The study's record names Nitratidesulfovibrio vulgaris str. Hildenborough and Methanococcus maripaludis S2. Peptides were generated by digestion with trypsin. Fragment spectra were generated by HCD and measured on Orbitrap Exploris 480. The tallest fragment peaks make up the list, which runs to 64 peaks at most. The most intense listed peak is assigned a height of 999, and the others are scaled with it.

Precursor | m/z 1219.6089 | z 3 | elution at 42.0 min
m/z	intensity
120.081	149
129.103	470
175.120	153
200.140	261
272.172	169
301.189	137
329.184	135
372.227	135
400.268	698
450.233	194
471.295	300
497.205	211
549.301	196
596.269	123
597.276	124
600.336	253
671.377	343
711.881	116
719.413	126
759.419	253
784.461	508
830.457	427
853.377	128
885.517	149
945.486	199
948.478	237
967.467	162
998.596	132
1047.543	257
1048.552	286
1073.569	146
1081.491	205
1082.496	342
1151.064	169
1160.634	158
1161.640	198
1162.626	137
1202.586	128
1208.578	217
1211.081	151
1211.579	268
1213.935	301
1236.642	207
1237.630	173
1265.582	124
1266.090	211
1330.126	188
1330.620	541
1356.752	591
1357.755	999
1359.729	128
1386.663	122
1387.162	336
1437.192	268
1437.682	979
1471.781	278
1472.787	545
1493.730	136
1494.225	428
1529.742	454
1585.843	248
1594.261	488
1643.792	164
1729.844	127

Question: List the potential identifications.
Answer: AKTAVEAITIEDDEYDDLLESVYKDAPFDKPR
Chance of being right: 99%

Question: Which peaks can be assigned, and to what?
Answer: 175.12 = y1; 272.17 = y2; 400.27 = y3; 759.42 = y6; 830.46 = y7; 945.49 = y8; 1073.57 = y9; 1236.64 = y10; 711.88 = y12 2+; 1265.58 = y21 2+; 1330.13 = y22 2+; 1386.66 = y23 2+; 1437.19 = y24 2+; 1493.73 = y25 2+; 200.14 = b2; 301.19 = b3; 372.23 = b4; 471.30 = b5; 600.34 = b6; 671.38 = b7; 784.46 = b8; 885.52 = b9; 998.60 = b10; 1211.08 = b22 2+; 1202.59 = b22-NH3 2+; 1213.94 = p-NH3 3+; 120.08 = immonium F; 1211.58 = b22 2+ 13C; 1266.09 = y21 2+ 13C; 1330.62 = y22 2+ 13C; 1387.16 = y23 2+ 13C; 1494.23 = y25 2+ 13C
Further peaks fit a co-eluting peptide: YGFEVEQLDPVIVNDAVVSSTR (2+), giving 450.23 = y4; 497.21 = b4; 549.30 = y5; 719.41 = y7; 853.38 = b7; 948.48 = y9; 1047.54 = y10; 1081.49 = b9; 1160.63 = y11; 1356.75 = y13; 1471.78 = y14